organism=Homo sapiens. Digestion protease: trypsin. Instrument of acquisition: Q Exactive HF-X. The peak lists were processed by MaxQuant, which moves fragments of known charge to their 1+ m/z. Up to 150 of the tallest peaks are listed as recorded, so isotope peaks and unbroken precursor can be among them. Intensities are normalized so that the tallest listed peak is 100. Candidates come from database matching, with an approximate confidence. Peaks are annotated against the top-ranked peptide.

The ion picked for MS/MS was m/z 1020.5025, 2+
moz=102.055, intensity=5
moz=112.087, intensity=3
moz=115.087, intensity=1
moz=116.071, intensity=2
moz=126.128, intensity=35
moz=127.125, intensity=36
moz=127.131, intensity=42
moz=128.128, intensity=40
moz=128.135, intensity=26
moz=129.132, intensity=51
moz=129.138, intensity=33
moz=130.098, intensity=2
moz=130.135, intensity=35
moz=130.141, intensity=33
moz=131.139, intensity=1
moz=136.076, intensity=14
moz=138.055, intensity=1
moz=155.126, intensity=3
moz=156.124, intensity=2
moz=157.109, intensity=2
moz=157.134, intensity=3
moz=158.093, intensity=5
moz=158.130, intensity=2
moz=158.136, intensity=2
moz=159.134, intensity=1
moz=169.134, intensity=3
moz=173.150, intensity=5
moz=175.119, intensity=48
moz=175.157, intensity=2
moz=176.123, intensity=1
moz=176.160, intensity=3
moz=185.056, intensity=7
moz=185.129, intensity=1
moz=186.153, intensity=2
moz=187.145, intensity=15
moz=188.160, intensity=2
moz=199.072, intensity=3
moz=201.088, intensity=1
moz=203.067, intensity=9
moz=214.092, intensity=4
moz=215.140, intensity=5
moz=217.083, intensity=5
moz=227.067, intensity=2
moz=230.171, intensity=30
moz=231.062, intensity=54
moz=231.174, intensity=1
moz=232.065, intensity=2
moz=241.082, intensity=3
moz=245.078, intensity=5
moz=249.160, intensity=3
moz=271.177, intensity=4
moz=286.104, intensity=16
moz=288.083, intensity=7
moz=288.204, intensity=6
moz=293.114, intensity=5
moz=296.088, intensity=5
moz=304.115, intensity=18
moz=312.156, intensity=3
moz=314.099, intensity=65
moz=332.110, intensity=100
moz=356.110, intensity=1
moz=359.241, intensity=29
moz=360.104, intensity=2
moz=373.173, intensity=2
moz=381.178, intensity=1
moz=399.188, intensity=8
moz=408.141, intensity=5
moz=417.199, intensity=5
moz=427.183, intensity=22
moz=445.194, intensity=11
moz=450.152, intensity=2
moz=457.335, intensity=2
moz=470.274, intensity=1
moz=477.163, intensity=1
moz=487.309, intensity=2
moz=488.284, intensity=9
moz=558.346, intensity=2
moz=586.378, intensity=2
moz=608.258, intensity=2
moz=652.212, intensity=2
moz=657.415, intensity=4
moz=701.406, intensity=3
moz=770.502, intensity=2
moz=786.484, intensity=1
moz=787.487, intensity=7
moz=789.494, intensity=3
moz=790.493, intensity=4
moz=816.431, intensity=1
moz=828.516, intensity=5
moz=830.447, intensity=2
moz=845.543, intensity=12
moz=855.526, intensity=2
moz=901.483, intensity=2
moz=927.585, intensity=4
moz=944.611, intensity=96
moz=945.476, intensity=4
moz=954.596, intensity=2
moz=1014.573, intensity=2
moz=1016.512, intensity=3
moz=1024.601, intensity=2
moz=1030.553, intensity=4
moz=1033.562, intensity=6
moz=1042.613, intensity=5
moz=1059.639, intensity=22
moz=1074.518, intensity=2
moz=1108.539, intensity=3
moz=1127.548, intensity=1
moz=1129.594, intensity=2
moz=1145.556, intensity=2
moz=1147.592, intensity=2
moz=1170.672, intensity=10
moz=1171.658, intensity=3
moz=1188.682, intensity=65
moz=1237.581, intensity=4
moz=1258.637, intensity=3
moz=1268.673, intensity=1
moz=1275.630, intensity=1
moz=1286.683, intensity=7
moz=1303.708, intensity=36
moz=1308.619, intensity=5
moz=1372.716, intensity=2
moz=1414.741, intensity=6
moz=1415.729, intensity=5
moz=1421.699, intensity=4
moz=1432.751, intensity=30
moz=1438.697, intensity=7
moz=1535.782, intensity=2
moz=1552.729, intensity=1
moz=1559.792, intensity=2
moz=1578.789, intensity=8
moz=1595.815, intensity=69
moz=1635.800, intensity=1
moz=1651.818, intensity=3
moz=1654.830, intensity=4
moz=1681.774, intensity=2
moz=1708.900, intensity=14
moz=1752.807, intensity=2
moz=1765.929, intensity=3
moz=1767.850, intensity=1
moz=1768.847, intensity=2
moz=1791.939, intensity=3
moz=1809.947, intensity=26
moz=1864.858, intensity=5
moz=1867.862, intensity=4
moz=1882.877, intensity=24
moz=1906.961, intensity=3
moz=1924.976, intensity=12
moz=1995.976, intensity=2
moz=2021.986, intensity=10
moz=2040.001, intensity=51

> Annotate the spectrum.
m/z 332.110: b3
m/z 944.611: y6
m/z 1595.815: y11
m/z 314.099: b3-H2O
m/z 1188.682: y8
m/z 231.062: b2
m/z 129.132: reporter ion
m/z 2040.001: precursor
m/z 175.119: y1
m/z 127.131: reporter ion
m/z 128.128: reporter ion
m/z 127.125: reporter ion
m/z 1303.708: y9
m/z 130.135: reporter ion
m/z 126.128: reporter ion
m/z 129.138: reporter ion
m/z 130.141: reporter ion
m/z 230.171: tag ion
m/z 1432.751: y10
m/z 359.241: y3
m/z 128.135: reporter ion
m/z 1809.947: y13
m/z 1059.639: y7
m/z 427.183: b4-H2O
m/z 304.115: a3
m/z 187.145: TI-CO internal
m/z 1708.900: y12
m/z 136.076: imm. Y
m/z 845.543: y5
m/z 1924.976: y14
m/z 445.194: b4
m/z 1170.672: y8-H2O
m/z 203.067: a2
m/z 488.284: y4
m/z 1578.789: y11-NH3
m/z 1286.683: y9-NH3
m/z 1414.741: y10-H2O
m/z 288.204: y2
m/z 1042.613: y7-NH3
m/z 408.141: YED internal
m/z 293.114: YE internal
m/z 417.199: a4
m/z 215.140: TI internal
m/z 828.516: y5-NH3
m/z 102.055: imm. E
m/z 217.083: DT internal
m/z 158.093: y1-NH3
m/z 245.078: ED internal
m/z 927.585: y6-NH3
m/z 657.415: VK[+229.1629]EA internal
m/z 271.177: y2-NH3
m/z 112.087: imm. R-NH3
m/z 1171.658: y8-NH3
m/z 1906.961: y14-H2O
m/z 199.072: DT-H2O internal
m/z 701.406: EDVK[+229.1629] internal
m/z 1791.939: y13-H2O
m/z 157.134: AI-CO internal
m/z 586.378: VK[+229.1629]E internal
m/z 487.309: K[+229.1629]E internal
m/z 360.104: DED internal
m/z 558.346: K[+229.1629]EA internal
m/z 232.065: b2 isotope
m/z 1681.774: b12
m/z 157.109: y1-H2O
m/z 1752.807: b13
m/z 227.067: ED-H2O internal
m/z 608.258: b5
m/z 457.335: VK[+229.1629] internal
m/z 201.088: EA internal
m/z 176.123: y1 isotope
m/z 1552.729: b11
m/z 131.139: reporter ion
m/z 231.174: tag ion isotope
m/z 185.129: AI internal
m/z 470.274: y4-H2O

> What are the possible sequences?
DDTIYEDEDVK[+229.1629]EAIR
Conf.: 99%

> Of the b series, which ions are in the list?
b2, b3, b4, b5, b11, b12 and b13.